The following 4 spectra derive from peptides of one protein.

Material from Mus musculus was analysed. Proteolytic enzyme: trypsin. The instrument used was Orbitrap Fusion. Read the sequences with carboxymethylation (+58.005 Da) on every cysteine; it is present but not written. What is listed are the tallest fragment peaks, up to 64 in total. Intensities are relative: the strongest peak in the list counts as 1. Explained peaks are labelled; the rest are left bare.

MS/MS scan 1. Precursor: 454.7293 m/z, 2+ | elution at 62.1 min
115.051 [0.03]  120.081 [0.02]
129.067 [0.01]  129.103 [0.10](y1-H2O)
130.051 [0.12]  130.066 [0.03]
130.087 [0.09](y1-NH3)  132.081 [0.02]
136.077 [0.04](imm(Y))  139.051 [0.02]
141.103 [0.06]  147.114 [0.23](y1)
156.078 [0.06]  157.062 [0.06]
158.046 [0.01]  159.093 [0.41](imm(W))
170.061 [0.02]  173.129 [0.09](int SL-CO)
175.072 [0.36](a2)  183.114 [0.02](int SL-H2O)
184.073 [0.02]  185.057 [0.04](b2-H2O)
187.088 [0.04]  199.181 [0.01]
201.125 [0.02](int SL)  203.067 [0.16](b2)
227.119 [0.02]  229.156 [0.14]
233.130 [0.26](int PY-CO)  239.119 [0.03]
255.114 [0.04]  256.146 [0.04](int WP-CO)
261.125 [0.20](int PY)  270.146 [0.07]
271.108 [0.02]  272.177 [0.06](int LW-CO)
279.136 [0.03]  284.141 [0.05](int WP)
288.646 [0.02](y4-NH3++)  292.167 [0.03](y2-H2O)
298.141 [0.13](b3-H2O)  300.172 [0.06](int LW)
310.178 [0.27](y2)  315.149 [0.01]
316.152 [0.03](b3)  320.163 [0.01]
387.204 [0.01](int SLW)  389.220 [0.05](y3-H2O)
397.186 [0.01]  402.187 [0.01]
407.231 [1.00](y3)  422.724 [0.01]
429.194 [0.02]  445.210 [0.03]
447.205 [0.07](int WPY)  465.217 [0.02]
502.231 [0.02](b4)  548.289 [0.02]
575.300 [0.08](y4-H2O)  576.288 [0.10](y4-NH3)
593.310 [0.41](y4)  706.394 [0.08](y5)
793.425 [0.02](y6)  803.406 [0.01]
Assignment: DSLWPYK (prob. 0.99)

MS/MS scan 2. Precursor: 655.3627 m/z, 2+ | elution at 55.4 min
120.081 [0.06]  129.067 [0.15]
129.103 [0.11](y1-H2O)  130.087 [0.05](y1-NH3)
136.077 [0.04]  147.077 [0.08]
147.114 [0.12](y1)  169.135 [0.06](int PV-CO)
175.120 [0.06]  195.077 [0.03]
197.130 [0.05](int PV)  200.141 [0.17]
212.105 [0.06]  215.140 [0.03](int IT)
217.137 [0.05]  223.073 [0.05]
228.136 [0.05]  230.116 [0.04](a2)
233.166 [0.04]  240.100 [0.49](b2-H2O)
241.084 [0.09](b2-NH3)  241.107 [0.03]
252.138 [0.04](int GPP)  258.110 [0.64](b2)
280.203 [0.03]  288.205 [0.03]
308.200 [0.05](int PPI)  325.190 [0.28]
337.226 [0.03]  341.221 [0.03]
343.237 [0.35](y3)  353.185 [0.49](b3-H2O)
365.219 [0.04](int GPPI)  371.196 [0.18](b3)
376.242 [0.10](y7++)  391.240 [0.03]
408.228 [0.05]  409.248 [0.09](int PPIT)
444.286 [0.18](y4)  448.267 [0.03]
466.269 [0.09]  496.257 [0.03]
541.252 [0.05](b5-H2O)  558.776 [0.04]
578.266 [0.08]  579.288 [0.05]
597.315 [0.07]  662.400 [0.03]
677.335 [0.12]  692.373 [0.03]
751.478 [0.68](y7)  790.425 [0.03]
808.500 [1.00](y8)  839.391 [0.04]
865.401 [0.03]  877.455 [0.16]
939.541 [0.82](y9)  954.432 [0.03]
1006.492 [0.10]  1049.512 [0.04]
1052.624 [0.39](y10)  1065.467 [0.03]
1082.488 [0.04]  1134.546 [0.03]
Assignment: EQIMGPPITPVK (prob. 0.99)

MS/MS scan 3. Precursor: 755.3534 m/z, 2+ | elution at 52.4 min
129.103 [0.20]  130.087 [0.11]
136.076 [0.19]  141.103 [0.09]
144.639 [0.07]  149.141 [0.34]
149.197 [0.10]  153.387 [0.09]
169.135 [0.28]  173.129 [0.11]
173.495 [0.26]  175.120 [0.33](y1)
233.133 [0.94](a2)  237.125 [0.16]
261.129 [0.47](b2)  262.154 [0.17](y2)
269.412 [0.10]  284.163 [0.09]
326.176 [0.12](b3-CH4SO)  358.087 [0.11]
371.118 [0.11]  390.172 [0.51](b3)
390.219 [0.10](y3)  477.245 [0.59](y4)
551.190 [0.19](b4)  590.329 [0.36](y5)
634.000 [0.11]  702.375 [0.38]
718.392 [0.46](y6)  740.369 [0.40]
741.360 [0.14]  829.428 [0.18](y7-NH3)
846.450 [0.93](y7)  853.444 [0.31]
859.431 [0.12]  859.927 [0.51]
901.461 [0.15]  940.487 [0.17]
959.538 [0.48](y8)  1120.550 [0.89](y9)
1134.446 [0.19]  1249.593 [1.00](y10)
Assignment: M(+15.99)IECIQQLSQSR (prob. 0.99)

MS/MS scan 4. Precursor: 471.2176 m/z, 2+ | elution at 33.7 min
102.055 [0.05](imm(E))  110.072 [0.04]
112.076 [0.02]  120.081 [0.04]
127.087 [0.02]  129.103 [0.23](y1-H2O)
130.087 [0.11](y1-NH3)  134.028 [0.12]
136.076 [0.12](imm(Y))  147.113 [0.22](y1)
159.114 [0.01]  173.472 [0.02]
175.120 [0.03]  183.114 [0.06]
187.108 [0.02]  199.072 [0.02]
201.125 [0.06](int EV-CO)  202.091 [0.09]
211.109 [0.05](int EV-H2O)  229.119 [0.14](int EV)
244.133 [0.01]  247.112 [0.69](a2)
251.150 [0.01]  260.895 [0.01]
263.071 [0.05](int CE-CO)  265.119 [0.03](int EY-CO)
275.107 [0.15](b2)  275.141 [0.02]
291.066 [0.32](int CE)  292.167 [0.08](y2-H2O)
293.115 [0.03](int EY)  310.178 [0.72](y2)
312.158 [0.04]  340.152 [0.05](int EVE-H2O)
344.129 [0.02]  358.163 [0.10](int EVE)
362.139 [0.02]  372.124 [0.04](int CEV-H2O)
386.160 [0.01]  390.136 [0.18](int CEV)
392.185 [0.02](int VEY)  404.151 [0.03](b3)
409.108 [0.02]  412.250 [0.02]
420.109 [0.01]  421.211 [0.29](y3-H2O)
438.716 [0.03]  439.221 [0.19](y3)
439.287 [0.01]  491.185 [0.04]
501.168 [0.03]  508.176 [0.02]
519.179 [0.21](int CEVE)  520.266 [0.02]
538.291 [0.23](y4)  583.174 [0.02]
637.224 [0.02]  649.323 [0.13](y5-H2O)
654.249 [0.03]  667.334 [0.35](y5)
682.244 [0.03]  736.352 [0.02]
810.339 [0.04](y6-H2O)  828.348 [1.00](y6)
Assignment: ICEVEYK (prob. 0.99)

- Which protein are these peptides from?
  Deoxynucleoside triphosphate triphosphohydrolase SAMHD1 (Samhd1, Q60710).

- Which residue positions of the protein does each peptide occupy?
  MIECIQQLSQSR (132-143), EQIMGPPITPVK (302-313), DSLWPYK (314-320), ICEVEYK (372-378).

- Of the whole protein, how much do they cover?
  6% coverage, from 38 of 658 residues.